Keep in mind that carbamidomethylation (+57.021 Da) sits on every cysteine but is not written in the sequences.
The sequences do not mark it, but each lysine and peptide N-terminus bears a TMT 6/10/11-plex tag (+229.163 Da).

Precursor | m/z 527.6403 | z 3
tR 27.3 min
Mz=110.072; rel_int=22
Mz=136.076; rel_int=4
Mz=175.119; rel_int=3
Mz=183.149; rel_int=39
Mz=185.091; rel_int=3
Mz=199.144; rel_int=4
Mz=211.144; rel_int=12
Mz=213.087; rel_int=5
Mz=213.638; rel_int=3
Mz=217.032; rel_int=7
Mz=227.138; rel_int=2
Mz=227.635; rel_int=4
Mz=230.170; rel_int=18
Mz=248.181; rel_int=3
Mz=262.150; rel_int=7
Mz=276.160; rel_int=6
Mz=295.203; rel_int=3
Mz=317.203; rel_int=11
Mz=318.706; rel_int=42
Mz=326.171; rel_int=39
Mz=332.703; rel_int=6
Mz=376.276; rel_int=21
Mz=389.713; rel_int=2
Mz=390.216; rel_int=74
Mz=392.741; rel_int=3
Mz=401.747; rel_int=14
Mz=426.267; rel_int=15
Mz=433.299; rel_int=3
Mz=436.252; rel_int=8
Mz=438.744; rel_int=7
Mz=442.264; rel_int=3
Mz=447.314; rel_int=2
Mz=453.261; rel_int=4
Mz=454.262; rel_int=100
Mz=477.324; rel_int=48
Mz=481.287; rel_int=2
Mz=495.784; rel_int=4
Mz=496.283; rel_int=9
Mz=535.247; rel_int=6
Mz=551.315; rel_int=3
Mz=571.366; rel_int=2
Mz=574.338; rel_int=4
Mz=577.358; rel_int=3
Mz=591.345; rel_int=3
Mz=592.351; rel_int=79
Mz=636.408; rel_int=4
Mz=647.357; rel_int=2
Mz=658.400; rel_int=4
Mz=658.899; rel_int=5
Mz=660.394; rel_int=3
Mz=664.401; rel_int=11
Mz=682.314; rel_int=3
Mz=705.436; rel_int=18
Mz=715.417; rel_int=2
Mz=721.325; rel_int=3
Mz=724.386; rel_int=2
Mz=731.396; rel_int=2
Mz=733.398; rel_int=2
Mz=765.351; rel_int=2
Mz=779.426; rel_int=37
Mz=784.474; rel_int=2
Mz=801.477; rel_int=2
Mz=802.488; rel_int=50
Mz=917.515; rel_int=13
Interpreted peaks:
- 376.276: y1
- 477.324: y2
- 592.351: y3
- 705.436: y4
- 802.488: y5
- 401.747: y5(2+)
- 917.515: y6
- 317.203: b1
- 454.262: b2
- 227.635: b2(2+)
- 551.315: b3
- 276.160: b3(2+)
- 664.401: b4
- 332.703: b4(2+)
- 779.426: b5
- 390.216: b5(2+)
- 438.744: b6(2+)
- 574.338: y3-H2O
- 784.474: y5-H2O
- 392.741: y5-H2O(2+)
- 436.252: b2-H2O
- 426.267: a2
- 636.408: a4
- 183.149: int(PL-CO)
- 185.091: int(DP-CO)
- 211.144: int(PL)
- 213.087: int(DP)
- 326.171: int(PLD)
- 110.072: imm. H
- 230.170: tag ion
Possible identities: {"SHPLDPIDTK": "confident, 99%"}
Modified residues: only the fixed ones; Monoisotopic mass: 1579.8976 Da; Error: +1.0 ppm; Intensity explained: 81%; Backbone bonds with an ion: 9 of 9; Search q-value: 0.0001; Measured neutral mass: 1579.899 Da; Stretches of unproven order: none
Likely also present: IYAM[Oxidation]HWGTDSR/3 at m/z 527.93, with y1 175.119, y2 262.150, y5 535.247, b3 577.358, y6 721.325, b4 724.386

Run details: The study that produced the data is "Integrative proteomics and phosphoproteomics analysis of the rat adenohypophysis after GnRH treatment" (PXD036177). Sampled organism(s): Rattus norvegicus. Experimental condition: material: adenohypophysis; multiplexed conditions: negative control and GnRH (gonadorelin) treated. Digestion: trypsin. Instrument: Q Exactive HF (fragmentation by HCD).